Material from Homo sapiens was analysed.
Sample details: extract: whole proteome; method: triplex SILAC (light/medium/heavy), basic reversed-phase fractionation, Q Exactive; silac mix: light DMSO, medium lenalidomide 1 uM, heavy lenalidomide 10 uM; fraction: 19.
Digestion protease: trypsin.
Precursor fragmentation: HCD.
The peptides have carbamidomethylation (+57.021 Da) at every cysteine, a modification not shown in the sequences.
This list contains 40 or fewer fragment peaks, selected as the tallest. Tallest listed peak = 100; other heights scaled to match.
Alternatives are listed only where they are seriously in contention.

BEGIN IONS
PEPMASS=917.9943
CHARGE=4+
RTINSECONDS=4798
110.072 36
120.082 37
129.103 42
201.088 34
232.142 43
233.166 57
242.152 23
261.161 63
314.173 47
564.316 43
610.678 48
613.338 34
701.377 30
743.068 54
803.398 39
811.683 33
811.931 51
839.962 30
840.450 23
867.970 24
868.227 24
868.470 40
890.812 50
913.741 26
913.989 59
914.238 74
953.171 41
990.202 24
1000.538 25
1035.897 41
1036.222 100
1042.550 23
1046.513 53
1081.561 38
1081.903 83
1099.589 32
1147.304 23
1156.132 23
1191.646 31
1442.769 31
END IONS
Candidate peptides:
1. AEIIHHLADLLTDQRDEILLANKKDLEEAEGR [0.90]
Calculated monoisotopic mass: 3667.9170 Da
Mass error: +8.5 ppm
Matched intensity: 55%
Cleavages seen: 11 of 31
Protein: Delta-1-pyrroline-5-carboxylate synthase (ALDH18A1, P54886)
Position in protein: 386-417
Measured neutral mass: 3667.948 Da
Matched peaks: Imm-H (110.072), b2+ (201.088), y2+ (232.142), b3+ (314.173), b5+ (564.316), b6+ (701.377), y19+++ (743.068), y7+ (803.398), y30++++ (867.970), y30++++ iso1 (868.227), y30++++ iso2 (868.470), p-NH3++++ (913.741), p-NH3++++ iso1 (913.989), p-NH3++++ iso2 (914.238), y26+++ (990.202), b9+ (1000.538), y27+++ (1035.897), b18++ (1042.550), y9+ (1046.513), y28+++ (1081.561), y28+++ iso1 (1081.903), b13+ (1442.769)